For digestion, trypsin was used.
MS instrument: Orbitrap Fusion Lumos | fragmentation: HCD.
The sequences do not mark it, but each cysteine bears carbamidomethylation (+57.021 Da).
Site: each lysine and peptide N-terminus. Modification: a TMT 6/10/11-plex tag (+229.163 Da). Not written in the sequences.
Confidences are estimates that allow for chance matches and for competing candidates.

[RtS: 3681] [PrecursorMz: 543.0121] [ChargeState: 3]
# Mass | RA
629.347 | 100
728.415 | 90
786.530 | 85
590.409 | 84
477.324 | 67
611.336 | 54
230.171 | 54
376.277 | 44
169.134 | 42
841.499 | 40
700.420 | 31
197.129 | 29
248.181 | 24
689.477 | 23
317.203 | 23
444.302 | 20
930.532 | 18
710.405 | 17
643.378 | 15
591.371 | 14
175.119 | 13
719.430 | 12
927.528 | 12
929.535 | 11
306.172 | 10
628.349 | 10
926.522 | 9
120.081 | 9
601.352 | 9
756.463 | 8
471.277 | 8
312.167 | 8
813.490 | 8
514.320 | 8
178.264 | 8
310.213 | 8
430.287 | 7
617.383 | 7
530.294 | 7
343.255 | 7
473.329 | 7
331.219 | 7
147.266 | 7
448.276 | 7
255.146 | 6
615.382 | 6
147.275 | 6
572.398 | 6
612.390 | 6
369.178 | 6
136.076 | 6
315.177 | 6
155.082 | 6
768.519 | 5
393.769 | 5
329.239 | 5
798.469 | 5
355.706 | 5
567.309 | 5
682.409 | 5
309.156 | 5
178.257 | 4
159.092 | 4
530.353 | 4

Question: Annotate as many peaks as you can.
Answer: 376.277 = y1 | 477.324 = y2 | 590.409 = y3 | 689.477 = y4 | 786.530 = y5 | 393.769 = y5^2+ | 317.203 = b1 | 471.277 = b3 | 629.347 = b5 | 728.415 = b6 | 841.499 = b7 | 572.398 = y3-18 | 768.519 = y5-18 | 611.336 = b5-18 | 710.405 = b6-18 | 601.352 = a5 | 700.420 = a6 | 155.082 = int(PG) | 169.134 = int(PV-28) | 197.129 = int(PV) | 310.213 = int(VLP) | 230.171 = whole tag

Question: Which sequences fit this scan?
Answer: SPGASVLPVLTK
Estimated probability: 99%

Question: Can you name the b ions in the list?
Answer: b1, b3, b5, b6 and b7.

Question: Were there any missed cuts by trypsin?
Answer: No, none.

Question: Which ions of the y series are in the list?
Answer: y1, y2, y3, y4 and y5.